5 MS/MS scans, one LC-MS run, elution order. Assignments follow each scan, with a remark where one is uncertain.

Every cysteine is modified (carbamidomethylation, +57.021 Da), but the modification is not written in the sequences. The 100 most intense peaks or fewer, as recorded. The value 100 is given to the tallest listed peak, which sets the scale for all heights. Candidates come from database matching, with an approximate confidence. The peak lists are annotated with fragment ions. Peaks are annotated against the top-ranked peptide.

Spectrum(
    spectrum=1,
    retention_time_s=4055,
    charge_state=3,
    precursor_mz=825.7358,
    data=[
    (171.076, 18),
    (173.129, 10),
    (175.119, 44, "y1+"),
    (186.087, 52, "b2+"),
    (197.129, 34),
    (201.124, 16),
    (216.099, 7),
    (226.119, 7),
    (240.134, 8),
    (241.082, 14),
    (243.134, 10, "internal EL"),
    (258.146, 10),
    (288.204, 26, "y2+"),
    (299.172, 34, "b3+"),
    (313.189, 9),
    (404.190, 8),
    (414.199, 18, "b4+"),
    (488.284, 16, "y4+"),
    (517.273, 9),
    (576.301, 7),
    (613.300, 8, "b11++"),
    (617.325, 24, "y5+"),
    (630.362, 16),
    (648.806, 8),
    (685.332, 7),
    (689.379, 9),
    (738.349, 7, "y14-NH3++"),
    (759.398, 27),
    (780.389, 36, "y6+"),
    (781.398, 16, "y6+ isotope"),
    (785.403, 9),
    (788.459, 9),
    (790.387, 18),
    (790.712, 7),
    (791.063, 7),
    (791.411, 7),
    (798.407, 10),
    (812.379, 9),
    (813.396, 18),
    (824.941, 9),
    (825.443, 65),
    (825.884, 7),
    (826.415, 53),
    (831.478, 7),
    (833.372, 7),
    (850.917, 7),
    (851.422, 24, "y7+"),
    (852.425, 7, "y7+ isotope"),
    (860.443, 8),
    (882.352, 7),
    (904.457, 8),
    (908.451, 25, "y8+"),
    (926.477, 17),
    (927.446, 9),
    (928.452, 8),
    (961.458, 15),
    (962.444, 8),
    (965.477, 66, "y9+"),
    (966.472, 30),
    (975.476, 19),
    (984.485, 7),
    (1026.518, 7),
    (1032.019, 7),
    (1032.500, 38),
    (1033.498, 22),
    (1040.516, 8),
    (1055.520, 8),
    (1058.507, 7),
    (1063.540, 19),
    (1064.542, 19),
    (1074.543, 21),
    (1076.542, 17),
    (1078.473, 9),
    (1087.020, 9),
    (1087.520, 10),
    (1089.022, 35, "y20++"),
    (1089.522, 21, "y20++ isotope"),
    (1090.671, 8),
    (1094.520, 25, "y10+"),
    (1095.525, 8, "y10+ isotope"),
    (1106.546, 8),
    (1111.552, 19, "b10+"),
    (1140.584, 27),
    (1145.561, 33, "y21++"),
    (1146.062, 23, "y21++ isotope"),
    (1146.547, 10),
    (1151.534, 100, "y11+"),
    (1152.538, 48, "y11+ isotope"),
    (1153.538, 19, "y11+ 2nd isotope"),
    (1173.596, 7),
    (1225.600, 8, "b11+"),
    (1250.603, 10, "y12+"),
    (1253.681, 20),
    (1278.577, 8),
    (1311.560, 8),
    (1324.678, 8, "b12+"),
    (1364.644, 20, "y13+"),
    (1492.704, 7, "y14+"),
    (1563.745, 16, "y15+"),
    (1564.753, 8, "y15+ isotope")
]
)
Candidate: NALN(deam)LTFHAQNVGEGGAYEAELR
Chance of being right: 0.99
Other contenders: none in contention
Modified residues: deamidation on N4 | Theoretical neutral mass: 2474.1826 Da

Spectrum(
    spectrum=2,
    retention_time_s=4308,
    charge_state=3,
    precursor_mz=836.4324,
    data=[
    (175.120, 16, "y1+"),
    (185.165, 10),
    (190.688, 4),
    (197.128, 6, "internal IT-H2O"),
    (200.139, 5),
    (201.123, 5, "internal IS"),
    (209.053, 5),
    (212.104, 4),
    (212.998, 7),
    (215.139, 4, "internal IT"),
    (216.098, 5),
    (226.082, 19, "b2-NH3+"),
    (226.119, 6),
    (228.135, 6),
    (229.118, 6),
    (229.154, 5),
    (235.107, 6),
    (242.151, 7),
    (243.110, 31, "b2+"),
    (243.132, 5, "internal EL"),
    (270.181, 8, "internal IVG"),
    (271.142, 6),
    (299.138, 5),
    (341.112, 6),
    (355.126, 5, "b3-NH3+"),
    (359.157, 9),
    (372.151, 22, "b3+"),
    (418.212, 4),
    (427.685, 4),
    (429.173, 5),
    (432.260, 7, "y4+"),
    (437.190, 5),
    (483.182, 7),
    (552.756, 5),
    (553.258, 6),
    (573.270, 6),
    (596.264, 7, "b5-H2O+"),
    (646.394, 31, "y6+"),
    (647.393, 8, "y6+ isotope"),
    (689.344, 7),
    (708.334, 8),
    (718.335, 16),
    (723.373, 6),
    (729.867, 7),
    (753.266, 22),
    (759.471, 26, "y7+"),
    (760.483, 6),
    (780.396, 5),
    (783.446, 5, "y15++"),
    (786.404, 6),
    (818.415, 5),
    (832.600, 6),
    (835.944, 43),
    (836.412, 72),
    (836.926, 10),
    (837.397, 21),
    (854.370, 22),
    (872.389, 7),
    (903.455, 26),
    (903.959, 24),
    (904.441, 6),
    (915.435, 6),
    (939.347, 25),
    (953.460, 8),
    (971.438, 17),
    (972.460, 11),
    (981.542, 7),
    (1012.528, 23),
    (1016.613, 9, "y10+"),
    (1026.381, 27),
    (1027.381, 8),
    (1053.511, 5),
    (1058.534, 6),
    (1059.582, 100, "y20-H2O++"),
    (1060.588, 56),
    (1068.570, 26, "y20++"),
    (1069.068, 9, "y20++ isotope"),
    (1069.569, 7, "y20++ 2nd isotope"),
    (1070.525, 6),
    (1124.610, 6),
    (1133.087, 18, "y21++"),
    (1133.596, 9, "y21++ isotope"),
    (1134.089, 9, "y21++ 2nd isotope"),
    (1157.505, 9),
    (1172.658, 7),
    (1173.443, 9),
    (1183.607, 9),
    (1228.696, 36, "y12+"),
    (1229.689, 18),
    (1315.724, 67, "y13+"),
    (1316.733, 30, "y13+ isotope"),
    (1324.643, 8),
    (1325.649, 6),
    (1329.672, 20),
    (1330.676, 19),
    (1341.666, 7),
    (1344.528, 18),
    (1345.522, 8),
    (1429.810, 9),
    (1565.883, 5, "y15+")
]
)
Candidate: NQELEDNVHISPN(deam)GSIITIVGTR
Chance of being right: 0.90
Other contenders: none in contention
Modified residues: deamidation on N13 | Theoretical neutral mass: 2506.2663 Da

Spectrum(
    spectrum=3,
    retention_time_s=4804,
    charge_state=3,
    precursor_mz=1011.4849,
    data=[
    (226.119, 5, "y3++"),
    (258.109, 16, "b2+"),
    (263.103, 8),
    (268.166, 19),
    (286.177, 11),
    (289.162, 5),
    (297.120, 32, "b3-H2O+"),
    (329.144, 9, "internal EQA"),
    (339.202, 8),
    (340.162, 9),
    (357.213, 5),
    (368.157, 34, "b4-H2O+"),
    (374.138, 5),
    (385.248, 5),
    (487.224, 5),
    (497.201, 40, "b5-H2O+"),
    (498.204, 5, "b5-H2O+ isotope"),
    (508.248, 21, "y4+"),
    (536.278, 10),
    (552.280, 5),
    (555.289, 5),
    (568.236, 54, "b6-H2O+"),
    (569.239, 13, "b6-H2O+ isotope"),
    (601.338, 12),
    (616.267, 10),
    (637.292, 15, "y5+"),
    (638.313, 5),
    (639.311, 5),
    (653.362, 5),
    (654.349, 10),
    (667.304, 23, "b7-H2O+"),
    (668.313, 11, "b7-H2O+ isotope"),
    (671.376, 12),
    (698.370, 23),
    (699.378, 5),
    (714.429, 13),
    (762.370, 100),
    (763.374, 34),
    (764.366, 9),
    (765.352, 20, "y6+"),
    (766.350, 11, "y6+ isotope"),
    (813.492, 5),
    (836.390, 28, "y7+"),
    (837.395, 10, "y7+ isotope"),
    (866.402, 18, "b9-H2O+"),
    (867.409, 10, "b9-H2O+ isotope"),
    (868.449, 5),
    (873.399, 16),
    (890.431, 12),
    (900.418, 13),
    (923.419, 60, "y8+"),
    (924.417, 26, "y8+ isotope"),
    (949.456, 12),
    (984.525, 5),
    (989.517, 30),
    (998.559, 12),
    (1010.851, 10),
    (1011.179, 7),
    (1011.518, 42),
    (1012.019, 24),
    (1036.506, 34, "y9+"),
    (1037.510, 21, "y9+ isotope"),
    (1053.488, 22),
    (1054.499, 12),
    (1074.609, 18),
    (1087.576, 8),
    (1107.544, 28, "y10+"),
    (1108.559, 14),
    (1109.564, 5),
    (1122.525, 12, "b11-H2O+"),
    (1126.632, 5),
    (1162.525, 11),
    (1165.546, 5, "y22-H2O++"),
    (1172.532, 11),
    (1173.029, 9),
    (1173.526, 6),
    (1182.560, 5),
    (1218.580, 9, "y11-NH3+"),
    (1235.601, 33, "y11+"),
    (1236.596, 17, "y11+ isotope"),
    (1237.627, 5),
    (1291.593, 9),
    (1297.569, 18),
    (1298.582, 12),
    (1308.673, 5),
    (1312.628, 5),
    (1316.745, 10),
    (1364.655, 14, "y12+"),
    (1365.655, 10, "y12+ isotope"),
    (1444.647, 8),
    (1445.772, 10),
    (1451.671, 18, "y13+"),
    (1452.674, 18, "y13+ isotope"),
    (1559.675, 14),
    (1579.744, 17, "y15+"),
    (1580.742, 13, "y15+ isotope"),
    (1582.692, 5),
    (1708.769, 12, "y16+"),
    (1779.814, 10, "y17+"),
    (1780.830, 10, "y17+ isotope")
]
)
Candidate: Q(deam)QGAEAVQAQQLAEGASEQALSAQEGFER
Chance of being right: 0.60
Other contenders: QQGAEAVQAQQLAEGASEQALSAQEGFER selected as M+1 [0.30]

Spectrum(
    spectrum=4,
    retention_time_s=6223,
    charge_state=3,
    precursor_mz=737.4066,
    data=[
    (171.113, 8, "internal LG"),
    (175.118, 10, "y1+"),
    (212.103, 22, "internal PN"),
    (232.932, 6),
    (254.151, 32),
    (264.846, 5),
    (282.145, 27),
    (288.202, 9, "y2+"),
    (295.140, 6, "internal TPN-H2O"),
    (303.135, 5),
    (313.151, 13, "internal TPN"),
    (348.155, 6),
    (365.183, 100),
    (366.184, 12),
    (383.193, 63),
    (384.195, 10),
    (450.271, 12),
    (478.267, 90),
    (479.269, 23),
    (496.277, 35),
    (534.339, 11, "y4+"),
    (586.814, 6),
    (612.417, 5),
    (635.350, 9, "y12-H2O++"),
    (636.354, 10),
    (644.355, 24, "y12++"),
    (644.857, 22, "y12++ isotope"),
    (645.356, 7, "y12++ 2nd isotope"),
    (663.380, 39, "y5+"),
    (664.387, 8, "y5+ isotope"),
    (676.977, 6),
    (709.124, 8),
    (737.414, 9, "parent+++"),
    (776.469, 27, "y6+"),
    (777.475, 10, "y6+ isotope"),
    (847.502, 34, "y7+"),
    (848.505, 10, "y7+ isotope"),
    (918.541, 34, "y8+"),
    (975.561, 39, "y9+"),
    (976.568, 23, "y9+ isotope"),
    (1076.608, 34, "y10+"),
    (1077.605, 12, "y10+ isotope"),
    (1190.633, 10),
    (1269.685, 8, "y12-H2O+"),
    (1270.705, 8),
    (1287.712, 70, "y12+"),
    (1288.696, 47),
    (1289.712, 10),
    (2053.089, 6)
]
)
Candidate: (ac)-QLTLLGGPTPNTGAALEFVLR
Chance of being right: 0.90
Other contenders: none in contention
Modified residues: acetylation on the N-terminus | Theoretical neutral mass: 2209.2107 Da

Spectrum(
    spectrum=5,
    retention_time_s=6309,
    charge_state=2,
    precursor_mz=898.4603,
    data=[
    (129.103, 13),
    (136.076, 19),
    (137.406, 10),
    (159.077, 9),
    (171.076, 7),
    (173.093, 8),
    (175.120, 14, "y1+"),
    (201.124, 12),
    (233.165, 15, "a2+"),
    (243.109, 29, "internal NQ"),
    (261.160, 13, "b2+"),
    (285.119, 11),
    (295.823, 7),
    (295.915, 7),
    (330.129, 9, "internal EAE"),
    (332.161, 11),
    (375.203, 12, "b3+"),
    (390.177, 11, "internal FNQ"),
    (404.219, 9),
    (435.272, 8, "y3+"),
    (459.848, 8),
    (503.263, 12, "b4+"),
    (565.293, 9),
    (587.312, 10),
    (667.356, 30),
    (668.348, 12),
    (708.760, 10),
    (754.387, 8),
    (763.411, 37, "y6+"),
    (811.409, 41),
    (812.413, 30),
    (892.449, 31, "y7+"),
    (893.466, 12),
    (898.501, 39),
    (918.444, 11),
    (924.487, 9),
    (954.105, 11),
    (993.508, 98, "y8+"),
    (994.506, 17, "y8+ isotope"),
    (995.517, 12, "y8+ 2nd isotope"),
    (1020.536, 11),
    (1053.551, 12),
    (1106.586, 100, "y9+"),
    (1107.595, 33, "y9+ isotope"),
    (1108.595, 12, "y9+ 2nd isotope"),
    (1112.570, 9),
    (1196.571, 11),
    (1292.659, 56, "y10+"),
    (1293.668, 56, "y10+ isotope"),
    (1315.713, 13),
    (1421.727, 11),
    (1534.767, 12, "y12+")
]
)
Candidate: IFNQWLTEAEQFLR selected as M+1
Chance of being right: 0.90
Other contenders: none in contention
Modified residues: none | Theoretical neutral mass: 1793.9101 Da

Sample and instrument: Species sampled: Homo sapiens. Enzyme: trypsin. Fragmented by HCD.